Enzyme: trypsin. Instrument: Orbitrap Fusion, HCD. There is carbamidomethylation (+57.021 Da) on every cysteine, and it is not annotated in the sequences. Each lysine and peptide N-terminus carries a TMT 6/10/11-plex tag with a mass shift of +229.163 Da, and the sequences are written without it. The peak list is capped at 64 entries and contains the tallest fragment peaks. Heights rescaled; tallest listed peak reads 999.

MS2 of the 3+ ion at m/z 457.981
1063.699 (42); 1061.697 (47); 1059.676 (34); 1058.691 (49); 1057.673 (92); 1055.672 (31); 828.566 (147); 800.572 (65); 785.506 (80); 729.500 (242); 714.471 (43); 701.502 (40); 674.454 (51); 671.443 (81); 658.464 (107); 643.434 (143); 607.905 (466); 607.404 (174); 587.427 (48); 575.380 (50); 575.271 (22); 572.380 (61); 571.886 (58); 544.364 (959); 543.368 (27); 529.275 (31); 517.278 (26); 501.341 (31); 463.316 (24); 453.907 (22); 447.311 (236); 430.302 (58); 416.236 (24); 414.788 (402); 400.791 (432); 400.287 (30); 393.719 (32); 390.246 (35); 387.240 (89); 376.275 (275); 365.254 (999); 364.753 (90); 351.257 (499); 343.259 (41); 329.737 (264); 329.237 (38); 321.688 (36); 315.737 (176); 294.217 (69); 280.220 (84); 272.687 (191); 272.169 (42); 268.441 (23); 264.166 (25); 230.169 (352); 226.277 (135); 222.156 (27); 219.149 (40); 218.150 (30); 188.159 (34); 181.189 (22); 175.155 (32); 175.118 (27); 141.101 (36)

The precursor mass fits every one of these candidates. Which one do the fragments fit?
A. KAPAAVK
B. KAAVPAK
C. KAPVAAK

B - KAAVPAK. Matches (b and y ions) = 7 for A, 16 for B and 9 for C.

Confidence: 99%
Fragment matches:
mz,ion
230.169,cleaved tag
272.687,y3++
294.217,b1++
329.737,b2++
365.254,b3++
376.275,y1
414.788,b4++
447.311,y2
463.316,b5++
544.364,y3
587.427,b1
643.434,y4
658.464,b2
701.502,a3
714.471,y5
729.500,b3
785.506,y6
800.572,a4
828.566,b4